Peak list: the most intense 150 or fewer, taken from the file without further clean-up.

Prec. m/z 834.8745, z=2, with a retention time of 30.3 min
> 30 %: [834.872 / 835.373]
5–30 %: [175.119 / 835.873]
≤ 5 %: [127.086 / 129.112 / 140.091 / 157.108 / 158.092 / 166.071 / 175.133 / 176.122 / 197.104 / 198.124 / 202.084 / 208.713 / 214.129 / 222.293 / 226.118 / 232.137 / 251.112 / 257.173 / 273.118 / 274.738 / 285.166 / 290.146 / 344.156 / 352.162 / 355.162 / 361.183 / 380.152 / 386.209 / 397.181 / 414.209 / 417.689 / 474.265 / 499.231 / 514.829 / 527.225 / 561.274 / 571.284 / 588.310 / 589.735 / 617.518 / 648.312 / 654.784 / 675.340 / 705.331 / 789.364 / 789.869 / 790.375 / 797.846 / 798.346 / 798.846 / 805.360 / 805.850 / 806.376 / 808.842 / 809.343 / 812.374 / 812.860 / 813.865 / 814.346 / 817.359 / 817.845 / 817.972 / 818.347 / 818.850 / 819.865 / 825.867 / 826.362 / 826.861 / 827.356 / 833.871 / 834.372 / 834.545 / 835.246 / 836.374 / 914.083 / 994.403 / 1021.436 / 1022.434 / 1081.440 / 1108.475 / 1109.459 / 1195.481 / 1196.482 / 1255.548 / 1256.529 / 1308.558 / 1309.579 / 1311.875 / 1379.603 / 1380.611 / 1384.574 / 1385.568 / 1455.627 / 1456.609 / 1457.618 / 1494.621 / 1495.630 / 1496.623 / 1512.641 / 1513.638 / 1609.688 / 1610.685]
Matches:
1) (+57.02)-RAEFSGEC(+57.02)SNLADR 85%
Modified residues: carbamidomethylation on the N-terminus and carbamidomethylation on C8
Theoretical neutral mass: 1667.7322 Da
Explained intensity: 90%
Backbone bonds with an ion: 13 of 13
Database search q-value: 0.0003
Protein match: Beta-crystallin B1 (CRYBB1, P53674)
Location: 73-86
Protein's organism: Homo sapiens
Residues whose order the peaks leave open: none
Peak identities: 834.87 [parent++], 835.37 [parent++ isotope], 835.87 [parent++ 2nd isotope], 175.12 [y1+], 1494.62 [b13+], 826.36 [parent-NH3++], 1495.63 [b13+ isotope], 825.87 [parent-H2O++], 826.86 [parent-NH3++ isotope], 414.21 [b3+], 1496.62 [b13+ 2nd isotope], 1455.63 [y13+], 1195.48 [b10+], 273.12 [y2-NH3+], 1255.55 [y11+], 1108.48 [y10+], 344.16 [y3-NH3+], 1021.44 [y9+], 361.18 [y3+], 1384.57 [y12+], 1308.56 [b11+], 836.37 [parent++ 3rd isotope], 827.36 [parent-NH3++ 2nd isotope], 654.78 [b11++], 1379.60 [b12+], 158.09 [y1-NH3+], 474.27 [y4+], 1196.48 [b10+ isotope], 561.27 [b4+], 417.69 [b7++], 214.13 [b1+], 705.33 [b6+], 1022.43 [y9+ isotope], 1385.57 [y12+ isotope], 648.31 [b5+], 588.31 [y5+], 176.12 [y1+ isotope], 1081.44 [b9+], 675.34 [y6+], 817.36 [b7-NH3+], 290.15 [y2+], 571.28 [y5-NH3+], 1380.61 [b12+ isotope], 589.74 [b10-NH3++], 157.11 [y1-H2O+], 994.40 [b8+], 285.17 [b2+], 386.21 [a3+], 397.18 [b3-NH3+], 257.17 [a2+], 129.11 [imm(R)], 202.08 [internal SN]

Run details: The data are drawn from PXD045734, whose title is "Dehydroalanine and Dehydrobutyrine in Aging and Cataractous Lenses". The sample comes from Homo sapiens. Experimental condition: material: lens fiber cells; extract: urea-insoluble fraction; lens region: outer nucleus. The protease used was trypsin. MS2 spectra: HCD, acquired on Q Exactive.